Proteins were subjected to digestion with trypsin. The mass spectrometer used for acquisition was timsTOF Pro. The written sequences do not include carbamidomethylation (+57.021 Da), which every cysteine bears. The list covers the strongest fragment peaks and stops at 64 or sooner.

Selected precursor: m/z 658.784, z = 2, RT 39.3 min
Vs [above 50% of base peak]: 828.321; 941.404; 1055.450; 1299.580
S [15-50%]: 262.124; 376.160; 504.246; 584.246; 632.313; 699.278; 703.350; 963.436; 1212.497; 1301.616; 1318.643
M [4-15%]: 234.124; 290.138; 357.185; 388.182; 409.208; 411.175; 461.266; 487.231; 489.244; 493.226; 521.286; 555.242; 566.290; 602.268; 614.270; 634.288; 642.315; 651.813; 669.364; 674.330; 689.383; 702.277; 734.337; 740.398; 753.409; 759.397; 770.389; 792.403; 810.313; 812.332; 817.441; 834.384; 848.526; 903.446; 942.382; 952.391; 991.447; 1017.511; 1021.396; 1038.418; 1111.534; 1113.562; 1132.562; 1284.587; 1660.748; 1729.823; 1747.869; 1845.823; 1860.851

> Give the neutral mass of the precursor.
1315.553 Da. Working: subtract the proton mass 1.00728 from the m/z, then multiply by 2.

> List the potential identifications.
NFNIEDYMDR [high]

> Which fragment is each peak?
234.124 [a2] | 376.160 [b3] | 489.244 [b4] | 504.246 [internal-FNIE] | 584.246 [y4] | 699.278 [y5] | 810.313 [y6-H2O] | 828.321 [y6] | 941.404 [y7] | 1038.418 [y8-NH3] | 1055.450 [y8]

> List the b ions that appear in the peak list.
b3 and b4.

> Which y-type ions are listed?
y4, y5, y6, y7 and y8.

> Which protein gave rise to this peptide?
3-oxoacyl-[acyl-carrier-protein] synthase 2 (SAMN05444388_101803, A0A1M5HCY0), residues 56 to 65 (not unique: other genes encoding it, 1).

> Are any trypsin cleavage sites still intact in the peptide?
It has none.